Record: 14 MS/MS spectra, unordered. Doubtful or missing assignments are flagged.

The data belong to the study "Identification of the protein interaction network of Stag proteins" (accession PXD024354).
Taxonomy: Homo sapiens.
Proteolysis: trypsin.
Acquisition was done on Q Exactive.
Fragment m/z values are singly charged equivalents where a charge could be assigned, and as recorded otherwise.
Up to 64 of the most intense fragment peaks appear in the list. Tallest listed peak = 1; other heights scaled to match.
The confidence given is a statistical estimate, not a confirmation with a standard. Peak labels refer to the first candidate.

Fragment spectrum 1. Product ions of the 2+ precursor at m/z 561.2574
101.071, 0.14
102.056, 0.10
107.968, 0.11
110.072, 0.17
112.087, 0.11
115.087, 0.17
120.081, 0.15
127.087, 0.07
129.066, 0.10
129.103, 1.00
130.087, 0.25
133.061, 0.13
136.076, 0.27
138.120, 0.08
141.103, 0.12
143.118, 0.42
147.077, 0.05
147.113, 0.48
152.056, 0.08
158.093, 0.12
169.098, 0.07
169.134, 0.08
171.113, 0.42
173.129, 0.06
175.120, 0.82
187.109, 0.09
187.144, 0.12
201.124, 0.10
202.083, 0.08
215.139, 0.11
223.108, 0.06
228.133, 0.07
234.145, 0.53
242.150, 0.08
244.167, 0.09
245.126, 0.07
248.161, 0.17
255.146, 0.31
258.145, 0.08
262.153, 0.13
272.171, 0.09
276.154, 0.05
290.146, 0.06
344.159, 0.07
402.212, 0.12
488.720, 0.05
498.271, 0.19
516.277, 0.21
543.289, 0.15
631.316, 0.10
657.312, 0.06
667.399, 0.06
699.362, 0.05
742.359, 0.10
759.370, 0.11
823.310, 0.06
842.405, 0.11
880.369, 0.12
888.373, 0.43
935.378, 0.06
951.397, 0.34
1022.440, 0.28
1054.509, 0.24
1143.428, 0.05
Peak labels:
  147.113 y1+
  234.145 y2+
  880.369 y8+
  951.397 y9+
  1022.440 y10+
  171.113 b2+
  242.150 b3+
  888.373 b9+
  129.103 y1-H2O+
  130.087 y1-NH3+
  143.118 a2+
  120.081 F immonium
Rank 1: VAASTFSSDSK, carrying a sodium ion in place of a proton (+21.982 Da) at an undetermined site
Estimated confidence: 90%

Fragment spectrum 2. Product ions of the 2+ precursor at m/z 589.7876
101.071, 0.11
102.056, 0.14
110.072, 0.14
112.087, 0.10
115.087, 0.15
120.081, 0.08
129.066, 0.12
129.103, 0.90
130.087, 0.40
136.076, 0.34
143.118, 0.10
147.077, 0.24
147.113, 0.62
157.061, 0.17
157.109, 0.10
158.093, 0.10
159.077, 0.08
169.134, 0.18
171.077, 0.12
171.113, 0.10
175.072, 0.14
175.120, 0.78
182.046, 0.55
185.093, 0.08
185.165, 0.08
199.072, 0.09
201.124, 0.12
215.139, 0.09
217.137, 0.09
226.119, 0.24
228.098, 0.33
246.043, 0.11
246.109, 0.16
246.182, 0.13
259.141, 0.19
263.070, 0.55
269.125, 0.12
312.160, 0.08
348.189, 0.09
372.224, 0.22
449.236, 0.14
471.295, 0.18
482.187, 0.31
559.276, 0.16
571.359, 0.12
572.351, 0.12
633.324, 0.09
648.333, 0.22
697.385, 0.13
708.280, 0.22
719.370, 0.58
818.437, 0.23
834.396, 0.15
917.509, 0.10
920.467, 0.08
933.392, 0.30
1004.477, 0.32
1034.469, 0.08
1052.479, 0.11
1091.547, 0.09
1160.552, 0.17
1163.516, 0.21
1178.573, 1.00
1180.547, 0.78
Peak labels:
  147.113 y1+
  246.182 y2+
  471.295 y4+
  697.385 y6+
  834.396 y7+
  1091.547 y10+
  175.072 b2+
  246.109 b3+
  482.187 b5+
  708.280 b7+
  933.392 b9+
  129.103 y1-H2O+
  130.087 y1-NH3+
  157.061 b2-H2O+
  228.098 b3-H2O+
  147.077 a2+
  1178.573 parent+
  101.071 Q immonium
  102.056 E immonium
Rank 1: SSAVDPEPQVK with a sodium ion in place of a proton (+21.982 Da) (unlocalised)
Estimated confidence: 90%

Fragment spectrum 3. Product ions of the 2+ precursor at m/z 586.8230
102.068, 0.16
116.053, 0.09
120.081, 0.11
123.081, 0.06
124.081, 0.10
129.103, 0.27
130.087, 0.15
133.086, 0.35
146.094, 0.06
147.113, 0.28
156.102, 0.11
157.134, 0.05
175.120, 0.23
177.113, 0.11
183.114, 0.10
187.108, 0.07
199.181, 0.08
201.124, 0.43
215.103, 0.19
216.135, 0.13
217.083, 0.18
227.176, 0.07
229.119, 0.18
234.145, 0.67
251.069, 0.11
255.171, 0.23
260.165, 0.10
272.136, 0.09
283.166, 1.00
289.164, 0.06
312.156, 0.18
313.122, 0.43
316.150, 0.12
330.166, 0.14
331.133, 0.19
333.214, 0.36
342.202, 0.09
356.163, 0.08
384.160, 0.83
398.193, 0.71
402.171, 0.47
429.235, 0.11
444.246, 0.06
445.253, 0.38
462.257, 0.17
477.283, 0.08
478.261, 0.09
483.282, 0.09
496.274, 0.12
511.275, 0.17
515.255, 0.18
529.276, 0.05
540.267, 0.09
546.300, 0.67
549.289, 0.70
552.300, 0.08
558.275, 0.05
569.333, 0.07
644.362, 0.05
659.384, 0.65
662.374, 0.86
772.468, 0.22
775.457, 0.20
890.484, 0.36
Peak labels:
  147.113 y1+
  462.257 y4+
  549.289 y5+
  662.374 y6+
  775.457 y7+
  511.275 b4+
  129.103 y1-H2O+
  130.087 y1-NH3+
  444.246 y4-H2O+
  644.362 y6-H2O+
  316.150 internal LSD
  429.235 internal ILSD
Rank 1: LHM[Oxidation]ILSDTVK
Estimated confidence: 90%
Runners-up: LH[Oxidation]MILSDTVK (5%)
These differ only in where the modification sits.
Theoretical neutral mass: 1171.6271 Da | Precursor error: +3.7 ppm | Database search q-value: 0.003

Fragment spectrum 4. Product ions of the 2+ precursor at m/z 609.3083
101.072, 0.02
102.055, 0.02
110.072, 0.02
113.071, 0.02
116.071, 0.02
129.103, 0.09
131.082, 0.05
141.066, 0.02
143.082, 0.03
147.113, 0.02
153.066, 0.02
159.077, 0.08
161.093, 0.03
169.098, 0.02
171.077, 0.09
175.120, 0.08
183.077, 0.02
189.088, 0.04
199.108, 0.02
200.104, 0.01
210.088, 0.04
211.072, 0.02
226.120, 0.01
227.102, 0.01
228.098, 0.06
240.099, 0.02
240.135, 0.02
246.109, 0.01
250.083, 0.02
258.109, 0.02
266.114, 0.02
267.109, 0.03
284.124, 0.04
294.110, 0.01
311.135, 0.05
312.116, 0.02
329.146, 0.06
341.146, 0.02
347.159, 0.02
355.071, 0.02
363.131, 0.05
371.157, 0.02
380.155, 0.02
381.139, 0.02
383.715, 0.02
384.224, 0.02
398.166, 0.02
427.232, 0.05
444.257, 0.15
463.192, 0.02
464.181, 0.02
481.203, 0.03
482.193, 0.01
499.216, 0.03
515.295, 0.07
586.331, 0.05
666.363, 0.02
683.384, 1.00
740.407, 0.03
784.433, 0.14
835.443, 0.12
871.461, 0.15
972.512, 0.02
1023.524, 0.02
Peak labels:
  175.120 y1+
  444.257 y4+
  515.295 y5+
  586.331 y6+
  683.384 y7+
  784.433 y8+
  871.461 y9+
  972.512 y10+
  159.077 b2+
  246.109 b3+
  347.159 b4+
  427.232 y4-NH3+
  666.363 y7-NH3+
  383.715 y8-H2O++
  141.066 b2-H2O+
  228.098 b3-H2O+
  329.146 b4-H2O+
  131.082 a2+
  143.082 internal AA
  161.093 internal TS-CO
  169.098 internal PA
  171.077 internal TS-H2O
  189.088 internal TS
  199.108 internal TP
  240.135 internal PAA
Rank 1: GTSTSTPAAPTAR
Estimated confidence: 99%
Theoretical neutral mass: 1216.6048 Da | Precursor error: -2.2 ppm | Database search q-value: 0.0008

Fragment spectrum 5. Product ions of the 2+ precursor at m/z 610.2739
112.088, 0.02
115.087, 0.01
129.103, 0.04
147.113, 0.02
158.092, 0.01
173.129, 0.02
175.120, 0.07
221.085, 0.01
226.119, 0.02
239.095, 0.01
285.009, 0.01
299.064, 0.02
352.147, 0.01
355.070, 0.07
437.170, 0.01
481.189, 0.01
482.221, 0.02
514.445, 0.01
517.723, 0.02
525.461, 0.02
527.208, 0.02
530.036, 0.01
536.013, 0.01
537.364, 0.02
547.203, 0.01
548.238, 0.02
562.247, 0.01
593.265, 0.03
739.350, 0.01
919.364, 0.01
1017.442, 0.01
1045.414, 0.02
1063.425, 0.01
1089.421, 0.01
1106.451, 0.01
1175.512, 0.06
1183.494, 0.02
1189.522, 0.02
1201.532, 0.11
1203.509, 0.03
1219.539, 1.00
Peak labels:
  175.120 y1+
  739.350 y7+
  1106.451 y10+
  352.147 b3+
  481.189 b4+
  1045.414 b10+
  158.092 y1-NH3+
  1089.421 y10-NH3+
  173.129 a2+
  1219.539 parent+
  112.088 R-NH3 immonium
Rank 1: LSEETTTSSSR, carrying a sodium ion in place of a proton (+21.982 Da) at an undetermined site
Estimated confidence: 40%

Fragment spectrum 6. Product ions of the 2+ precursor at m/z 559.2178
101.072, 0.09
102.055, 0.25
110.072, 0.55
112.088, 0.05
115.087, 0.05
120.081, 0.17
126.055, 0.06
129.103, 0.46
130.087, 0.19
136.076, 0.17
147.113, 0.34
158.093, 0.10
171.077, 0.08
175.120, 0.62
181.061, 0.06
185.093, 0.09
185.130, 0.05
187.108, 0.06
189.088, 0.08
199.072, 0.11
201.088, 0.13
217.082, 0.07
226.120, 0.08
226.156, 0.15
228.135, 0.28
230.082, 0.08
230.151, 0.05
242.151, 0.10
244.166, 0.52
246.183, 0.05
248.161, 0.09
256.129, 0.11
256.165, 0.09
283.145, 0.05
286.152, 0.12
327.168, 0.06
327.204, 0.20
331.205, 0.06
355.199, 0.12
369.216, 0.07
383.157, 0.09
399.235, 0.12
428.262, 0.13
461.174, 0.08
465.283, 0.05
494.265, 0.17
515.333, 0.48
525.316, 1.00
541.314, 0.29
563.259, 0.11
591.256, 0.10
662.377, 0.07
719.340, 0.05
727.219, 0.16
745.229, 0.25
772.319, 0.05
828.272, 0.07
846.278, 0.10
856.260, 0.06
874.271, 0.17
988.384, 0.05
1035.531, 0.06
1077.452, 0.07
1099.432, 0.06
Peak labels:
  147.113 y1+
  244.166 y2+
  772.319 y6+
  988.384 y8+
  217.082 b2+
  745.229 b6+
  874.271 b7+
  129.103 y1-H2O+
  130.087 y1-NH3+
  226.156 y2-H2O+
  355.199 y3-H2O+
  199.072 b2-H2O+
  727.219 b6-H2O+
  856.260 b7-H2O+
  102.055 a1+
  189.088 a2+
  846.278 a7+
  120.081 F immonium
Rank 1: ESEFDDEPK with a sodium ion in place of a proton (+21.982 Da); the site is not settled
Estimated confidence: 90%

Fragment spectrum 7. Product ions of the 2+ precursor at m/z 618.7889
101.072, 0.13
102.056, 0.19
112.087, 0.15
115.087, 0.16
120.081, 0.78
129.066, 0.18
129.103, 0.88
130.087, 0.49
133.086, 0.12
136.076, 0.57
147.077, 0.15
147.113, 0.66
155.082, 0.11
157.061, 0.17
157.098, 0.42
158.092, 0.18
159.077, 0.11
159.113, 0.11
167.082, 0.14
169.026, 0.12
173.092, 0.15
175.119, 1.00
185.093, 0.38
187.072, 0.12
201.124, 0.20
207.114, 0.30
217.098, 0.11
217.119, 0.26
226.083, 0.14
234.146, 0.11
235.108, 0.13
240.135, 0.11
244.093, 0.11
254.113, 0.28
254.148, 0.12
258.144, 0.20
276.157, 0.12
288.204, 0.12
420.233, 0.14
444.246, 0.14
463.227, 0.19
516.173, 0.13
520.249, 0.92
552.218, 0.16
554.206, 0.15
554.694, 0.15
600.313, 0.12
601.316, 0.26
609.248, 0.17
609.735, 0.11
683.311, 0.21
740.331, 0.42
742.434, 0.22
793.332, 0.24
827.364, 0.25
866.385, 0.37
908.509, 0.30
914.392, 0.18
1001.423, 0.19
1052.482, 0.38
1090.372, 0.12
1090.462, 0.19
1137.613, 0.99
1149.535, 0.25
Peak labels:
  147.113 y1+
  276.157 y2+
  444.246 y4+
  866.385 y8+
  1052.482 y10+
  1149.535 y11+
  185.093 b2+
  793.332 b8+
  1090.462 b11+
  129.103 y1-H2O+
  130.087 y1-NH3+
  258.144 y2-H2O+
  167.082 b2-H2O+
  254.113 b3-H2O+
  157.098 a2+
  102.056 E immonium
Rank 1: SPSVSSPEPAEK + a sodium ion in place of a proton (+21.982 Da) (site open)
Estimated confidence: 90%

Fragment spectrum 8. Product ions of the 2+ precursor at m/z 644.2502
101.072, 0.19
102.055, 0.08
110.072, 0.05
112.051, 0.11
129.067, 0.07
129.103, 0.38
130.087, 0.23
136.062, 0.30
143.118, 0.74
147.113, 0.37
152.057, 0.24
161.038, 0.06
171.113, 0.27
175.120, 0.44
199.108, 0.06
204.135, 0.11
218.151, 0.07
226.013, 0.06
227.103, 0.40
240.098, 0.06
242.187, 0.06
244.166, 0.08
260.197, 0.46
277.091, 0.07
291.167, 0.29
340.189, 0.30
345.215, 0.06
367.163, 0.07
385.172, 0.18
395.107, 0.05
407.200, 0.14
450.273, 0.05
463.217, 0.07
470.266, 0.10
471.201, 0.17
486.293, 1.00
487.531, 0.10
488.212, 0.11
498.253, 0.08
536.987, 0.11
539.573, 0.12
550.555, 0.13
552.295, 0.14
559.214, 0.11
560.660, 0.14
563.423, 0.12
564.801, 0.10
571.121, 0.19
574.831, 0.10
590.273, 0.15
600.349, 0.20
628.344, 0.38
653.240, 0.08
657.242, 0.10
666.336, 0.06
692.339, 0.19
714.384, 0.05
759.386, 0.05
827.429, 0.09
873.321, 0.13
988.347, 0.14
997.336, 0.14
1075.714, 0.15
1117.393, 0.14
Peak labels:
  147.113 y1+
  204.135 y2+
  291.167 y3+
  463.217 y5+
  657.242 y7+
  873.321 y9+
  988.347 y10+
  1117.393 y11+
  171.113 b2+
  997.336 b10+
  129.103 y1-H2O+
  130.087 y1-NH3+
  143.118 a2+
  102.055 E immonium
Rank 1: GLEDTDGDGDSGK with a sodium ion in place of a proton (+21.982 Da) (unlocalised)
Estimated confidence: 90%

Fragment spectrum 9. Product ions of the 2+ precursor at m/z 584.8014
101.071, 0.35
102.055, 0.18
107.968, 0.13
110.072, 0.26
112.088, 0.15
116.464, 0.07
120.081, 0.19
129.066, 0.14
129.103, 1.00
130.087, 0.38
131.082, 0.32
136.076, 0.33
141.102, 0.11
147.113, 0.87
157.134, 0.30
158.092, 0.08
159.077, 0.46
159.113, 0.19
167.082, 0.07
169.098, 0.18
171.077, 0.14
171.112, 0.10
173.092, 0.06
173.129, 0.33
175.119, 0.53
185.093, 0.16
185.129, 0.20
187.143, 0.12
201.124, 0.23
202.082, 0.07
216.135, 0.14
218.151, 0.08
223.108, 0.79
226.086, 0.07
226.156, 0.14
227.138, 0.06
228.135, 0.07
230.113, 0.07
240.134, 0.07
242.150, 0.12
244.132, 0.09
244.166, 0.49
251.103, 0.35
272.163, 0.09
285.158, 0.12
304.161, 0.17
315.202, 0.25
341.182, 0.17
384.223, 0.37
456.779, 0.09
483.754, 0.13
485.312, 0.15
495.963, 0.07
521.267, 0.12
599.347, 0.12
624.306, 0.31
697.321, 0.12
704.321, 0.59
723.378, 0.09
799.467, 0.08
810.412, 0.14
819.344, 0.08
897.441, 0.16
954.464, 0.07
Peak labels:
  147.113 y1+
  218.151 y2+
  315.202 y3+
  697.321 y6+
  810.412 y7+
  897.441 y8+
  159.077 b2+
  272.163 b3+
  129.103 y1-H2O+
  130.087 y1-NH3+
  201.124 y2-NH3+
  384.223 y4-H3PO4+
  599.347 y6-H3PO4+
  799.467 y8-H3PO4+
  456.779 y9-H3PO4++
  341.182 b4-H2O+
  131.082 a2+
  244.166 a3+
Rank 1: SALSLSKS[Phospho]PAK
Estimated confidence: 95%
Theoretical neutral mass: 1167.5901 Da | Precursor error: -1.5 ppm

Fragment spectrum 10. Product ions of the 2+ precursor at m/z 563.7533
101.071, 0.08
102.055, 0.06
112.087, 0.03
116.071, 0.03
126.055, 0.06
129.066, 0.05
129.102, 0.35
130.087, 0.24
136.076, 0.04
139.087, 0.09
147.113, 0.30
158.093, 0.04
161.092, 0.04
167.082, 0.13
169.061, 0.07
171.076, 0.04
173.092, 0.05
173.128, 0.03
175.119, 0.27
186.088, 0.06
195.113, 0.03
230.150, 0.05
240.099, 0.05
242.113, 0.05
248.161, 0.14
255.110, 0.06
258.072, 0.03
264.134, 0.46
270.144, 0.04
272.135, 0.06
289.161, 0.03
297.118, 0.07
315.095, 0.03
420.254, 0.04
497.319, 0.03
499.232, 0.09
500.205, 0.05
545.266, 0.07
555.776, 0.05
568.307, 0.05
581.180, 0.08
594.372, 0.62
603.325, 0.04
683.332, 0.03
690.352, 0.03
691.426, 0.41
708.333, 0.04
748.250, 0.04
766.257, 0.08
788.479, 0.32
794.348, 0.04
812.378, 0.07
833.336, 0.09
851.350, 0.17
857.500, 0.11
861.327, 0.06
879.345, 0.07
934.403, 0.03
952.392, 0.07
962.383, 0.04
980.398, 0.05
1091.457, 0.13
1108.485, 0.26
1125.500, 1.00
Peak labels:
  147.113 y1+
  248.161 y2+
  683.332 y6+
  812.378 y7+
  499.232 y9++
  581.180 b5+
  766.257 b7+
  879.345 b8+
  980.398 b9+
  129.102 y1-H2O+
  130.087 y1-NH3+
  230.150 y2-H2O+
  169.061 b2-H2O+
  297.118 b3-H2O+
  748.250 b7-H2O+
  861.327 b8-H2O+
  962.383 b9-H2O+
  102.055 a1+
  851.350 a8+
  952.392 a9+
  101.071 Q immonium
Rank 1: EGQEDQGLTK and a sodium ion in place of a proton (+21.982 Da), position not fixed by the fragments
Estimated confidence: 90%

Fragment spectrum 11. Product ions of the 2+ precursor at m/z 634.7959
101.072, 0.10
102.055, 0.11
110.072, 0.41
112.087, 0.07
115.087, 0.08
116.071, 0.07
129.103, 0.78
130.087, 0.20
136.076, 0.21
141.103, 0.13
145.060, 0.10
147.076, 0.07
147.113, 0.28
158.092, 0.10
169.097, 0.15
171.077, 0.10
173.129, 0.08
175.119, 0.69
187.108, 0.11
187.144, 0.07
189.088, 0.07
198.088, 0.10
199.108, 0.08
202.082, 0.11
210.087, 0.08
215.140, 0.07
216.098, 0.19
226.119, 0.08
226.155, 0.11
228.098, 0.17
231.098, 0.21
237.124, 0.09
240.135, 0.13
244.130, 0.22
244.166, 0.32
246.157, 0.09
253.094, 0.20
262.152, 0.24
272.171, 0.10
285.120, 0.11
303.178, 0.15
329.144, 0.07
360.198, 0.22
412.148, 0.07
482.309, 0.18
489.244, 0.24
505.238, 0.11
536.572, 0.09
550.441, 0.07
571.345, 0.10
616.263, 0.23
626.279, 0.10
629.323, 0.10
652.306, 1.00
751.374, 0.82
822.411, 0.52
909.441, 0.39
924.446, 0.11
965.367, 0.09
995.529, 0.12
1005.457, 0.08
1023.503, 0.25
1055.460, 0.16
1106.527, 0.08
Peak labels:
  175.119 y1+
  246.157 y2+
  360.198 y3+
  489.244 y4+
  652.306 y5+
  751.374 y6+
  822.411 y7+
  909.441 y8+
  1023.503 y9+
  145.060 b2+
  158.092 y1-NH3+
  1005.457 y9-H2O+
  1106.527 y10-H2O+
  228.098 b3-H2O+
  626.279 parent-NH3++
  171.077 internal ST-H2O
  189.088 internal ST
  198.088 internal TN-H2O
  202.082 internal NS
  216.098 internal TN
  102.055 E immonium
  112.087 R-NH3 immonium
  136.076 Y immonium
Rank 1: GSTNSAVYENAR
Estimated confidence: 99%
Theoretical neutral mass: 1267.5793 Da | Precursor error: -1.6 ppm | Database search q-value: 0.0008

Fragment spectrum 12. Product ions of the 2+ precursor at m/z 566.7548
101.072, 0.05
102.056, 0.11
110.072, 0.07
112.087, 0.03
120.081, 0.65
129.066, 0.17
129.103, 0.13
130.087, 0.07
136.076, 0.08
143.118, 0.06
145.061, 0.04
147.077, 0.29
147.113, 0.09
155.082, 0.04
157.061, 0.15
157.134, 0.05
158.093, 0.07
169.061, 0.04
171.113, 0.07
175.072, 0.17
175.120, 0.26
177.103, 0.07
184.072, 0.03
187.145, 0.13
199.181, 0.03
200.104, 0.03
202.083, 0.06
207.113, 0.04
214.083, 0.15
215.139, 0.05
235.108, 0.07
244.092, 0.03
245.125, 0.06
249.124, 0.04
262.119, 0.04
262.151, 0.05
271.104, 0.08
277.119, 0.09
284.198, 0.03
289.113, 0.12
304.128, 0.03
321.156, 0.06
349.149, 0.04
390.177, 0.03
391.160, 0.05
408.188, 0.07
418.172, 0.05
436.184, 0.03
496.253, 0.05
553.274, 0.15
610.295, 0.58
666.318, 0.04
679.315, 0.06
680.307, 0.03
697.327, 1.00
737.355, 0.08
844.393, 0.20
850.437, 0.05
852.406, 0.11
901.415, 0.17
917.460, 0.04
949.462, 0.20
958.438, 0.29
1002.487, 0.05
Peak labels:
  175.120 y1+
  262.151 y2+
  496.253 y4+
  553.274 y5+
  610.295 y6+
  697.327 y7+
  844.393 y8+
  901.415 y9+
  958.438 y10+
  175.072 b2+
  289.113 b4+
  436.184 b5+
  158.093 y1-NH3+
  245.125 y2-NH3+
  679.315 y7-H2O+
  680.307 y7-NH3+
  157.061 b2-H2O+
  214.083 b3-H2O+
  271.104 b4-H2O+
  418.172 b5-H2O+
  147.077 a2+
  408.188 a5+
  145.061 internal SG
  184.072 internal SGG-H2O
  202.083 internal SGG
  207.113 internal FS-CO
  235.108 internal FS
  262.119 internal GGF
  349.149 internal SGGF
  112.087 R-NH3 immonium
  120.081 F immonium
Rank 1: SSGGFSGGSFSR
Estimated confidence: 99%
Theoretical neutral mass: 1131.4945 Da | Precursor error: +0.5 ppm | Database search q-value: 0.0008

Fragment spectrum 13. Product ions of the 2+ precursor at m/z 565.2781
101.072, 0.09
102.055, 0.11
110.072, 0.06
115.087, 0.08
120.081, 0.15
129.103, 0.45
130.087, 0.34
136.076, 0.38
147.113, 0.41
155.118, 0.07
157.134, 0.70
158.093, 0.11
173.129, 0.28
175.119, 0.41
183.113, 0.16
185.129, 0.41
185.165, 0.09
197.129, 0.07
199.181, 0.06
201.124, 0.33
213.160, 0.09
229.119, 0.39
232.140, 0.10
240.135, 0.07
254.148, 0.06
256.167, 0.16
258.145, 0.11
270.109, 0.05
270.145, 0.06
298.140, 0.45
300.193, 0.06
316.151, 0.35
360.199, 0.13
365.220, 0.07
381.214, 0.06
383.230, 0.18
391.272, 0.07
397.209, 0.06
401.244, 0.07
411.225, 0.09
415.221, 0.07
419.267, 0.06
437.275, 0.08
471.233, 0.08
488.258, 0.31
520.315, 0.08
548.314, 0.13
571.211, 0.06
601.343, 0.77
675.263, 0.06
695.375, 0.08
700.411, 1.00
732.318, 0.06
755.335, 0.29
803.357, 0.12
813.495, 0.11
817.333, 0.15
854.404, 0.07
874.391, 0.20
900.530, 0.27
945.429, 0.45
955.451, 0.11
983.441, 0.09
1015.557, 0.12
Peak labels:
  147.113 y1+
  298.140 y2+
  397.209 y3+
  732.318 y6+
  803.357 y7+
  874.391 y8+
  945.429 y9+
  185.129 b2+
  256.167 b3+
  983.441 b10+
  129.103 y1-H2O+
  130.087 y1-NH3+
  157.134 a2+
  955.451 a10+
  136.076 Y immonium
Rank 1: ALAAAGYDVEK plus a sodium ion in place of a proton (+21.982 Da), site not determined
Estimated confidence: 90%

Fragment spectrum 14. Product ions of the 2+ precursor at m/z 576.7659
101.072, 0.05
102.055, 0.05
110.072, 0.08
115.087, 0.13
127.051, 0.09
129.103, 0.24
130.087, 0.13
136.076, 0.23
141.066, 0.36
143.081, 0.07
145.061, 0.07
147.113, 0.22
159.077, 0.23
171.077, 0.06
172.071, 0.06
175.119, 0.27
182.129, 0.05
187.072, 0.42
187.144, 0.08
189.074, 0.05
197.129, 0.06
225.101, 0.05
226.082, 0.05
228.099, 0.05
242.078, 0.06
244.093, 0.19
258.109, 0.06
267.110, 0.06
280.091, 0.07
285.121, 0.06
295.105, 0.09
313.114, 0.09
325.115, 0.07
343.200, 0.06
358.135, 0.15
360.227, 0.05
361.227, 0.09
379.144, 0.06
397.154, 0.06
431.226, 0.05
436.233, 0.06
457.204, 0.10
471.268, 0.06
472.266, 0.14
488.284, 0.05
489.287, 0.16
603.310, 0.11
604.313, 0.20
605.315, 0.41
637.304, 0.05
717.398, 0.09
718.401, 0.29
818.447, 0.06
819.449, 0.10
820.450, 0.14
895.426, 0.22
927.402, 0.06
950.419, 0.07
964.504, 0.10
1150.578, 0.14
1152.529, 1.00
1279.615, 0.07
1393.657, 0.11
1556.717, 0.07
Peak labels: nothing assigned
Rank 1: not identified